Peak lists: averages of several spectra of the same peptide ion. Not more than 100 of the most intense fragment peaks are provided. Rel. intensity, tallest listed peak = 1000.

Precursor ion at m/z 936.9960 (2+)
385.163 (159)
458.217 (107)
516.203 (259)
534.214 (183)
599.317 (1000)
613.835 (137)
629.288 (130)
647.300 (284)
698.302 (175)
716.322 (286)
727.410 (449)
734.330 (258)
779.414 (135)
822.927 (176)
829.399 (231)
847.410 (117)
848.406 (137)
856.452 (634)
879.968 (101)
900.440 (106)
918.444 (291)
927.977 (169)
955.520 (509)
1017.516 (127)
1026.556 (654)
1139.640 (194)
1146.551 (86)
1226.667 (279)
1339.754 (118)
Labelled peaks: y7+ (599.317); y8+ +K (727.410); y9+ +E (856.452); y10+ +V (955.520); y11+ +A (1026.556); y12+ +L (1139.640); y13+ +S (1226.667); y13++ (613.835); y14+ +L (1339.754); y16++ +SM (779.414); y17++ +S (822.927); b5+ (534.214); b6+ +L (647.300); b7+ +S (734.330); b8+ +L (847.410); b9+ +A (918.444); b10+ +V (1017.516); b11+ +E (1146.551); b4-H2O+ (385.163); b5-H2O+ (516.203); b6-H2O+ (629.288); b7-H2O+ (716.322); b8-H2O+ (829.399); b9-H2O+ (900.440); precursor-H2O++ (927.977)
Proposed peptides: {"DLSSMLSLAVEKPGAAAGR": "99%"}
Modifications: none
Calculated mass: 1871.9775 Da
Backbone bonds with an ion: 10 of 18
Order not fixed by the main ion series: D1-L2, S4-M5, P13-R19

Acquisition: Sample organism: Zea mays. Fragmentation = CID.